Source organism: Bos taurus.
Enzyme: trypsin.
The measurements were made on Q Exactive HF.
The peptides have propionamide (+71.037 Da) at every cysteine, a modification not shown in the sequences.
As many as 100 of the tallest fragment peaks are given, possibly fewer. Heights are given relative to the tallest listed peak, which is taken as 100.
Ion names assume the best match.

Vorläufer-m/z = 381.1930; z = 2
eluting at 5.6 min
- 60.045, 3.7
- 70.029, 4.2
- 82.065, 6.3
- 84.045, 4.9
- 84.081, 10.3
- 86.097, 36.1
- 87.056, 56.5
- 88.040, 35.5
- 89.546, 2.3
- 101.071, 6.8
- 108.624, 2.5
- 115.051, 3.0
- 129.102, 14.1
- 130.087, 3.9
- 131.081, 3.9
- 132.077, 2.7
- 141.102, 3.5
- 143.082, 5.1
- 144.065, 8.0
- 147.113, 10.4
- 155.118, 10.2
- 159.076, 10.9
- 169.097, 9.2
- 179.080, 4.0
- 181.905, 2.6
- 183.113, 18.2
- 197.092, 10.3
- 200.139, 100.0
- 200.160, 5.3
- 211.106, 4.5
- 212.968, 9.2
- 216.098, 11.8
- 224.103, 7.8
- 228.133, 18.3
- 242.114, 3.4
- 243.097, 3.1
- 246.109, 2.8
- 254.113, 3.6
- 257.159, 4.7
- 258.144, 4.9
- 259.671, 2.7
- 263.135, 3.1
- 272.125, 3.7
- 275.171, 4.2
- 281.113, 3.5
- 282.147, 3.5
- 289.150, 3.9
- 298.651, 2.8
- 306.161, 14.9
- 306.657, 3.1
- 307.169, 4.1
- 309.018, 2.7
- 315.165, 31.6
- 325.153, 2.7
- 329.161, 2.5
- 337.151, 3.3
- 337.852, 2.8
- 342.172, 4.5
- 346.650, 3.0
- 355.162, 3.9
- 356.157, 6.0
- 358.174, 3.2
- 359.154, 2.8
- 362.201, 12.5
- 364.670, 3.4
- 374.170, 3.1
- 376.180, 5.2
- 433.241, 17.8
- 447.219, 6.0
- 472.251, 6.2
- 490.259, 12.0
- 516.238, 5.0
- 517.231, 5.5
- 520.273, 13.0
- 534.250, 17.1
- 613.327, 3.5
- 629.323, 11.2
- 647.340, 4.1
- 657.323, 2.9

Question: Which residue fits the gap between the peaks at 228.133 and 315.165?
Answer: A residue mass of 87.032, that of serine (S), matches the observed gap of 87.032.

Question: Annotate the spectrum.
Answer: 147.113 is y1, 275.171 is y2, 447.219 is y4, 534.250 is y5, 647.340 is y6, 228.133 is b2, 315.165 is b3, 129.102 is y1-H2O, 130.087 is y1-NH3, 257.159 is y2-H2O, 258.144 is y2-NH3, 516.238 is y5-H2O, 629.323 is y6-H2O, 211.106 is b2-NH3, 87.056 is a1, 200.139 is a2, 60.045 is Imm-S, 84.045 is Imm-Q-NH3, 84.081 is Imm-K-NH3, 86.097 is Imm-L/I, 88.040 is Imm-D, 101.071 is Imm-Q

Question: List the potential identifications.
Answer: NLSDGQK
Estimated probability: 0.98

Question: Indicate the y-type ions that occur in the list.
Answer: y1, y2, y4, y5 and y6.

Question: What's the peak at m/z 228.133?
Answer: Identity of m/z 228.133: b2 - the first 2 residues (NL), charge 1+.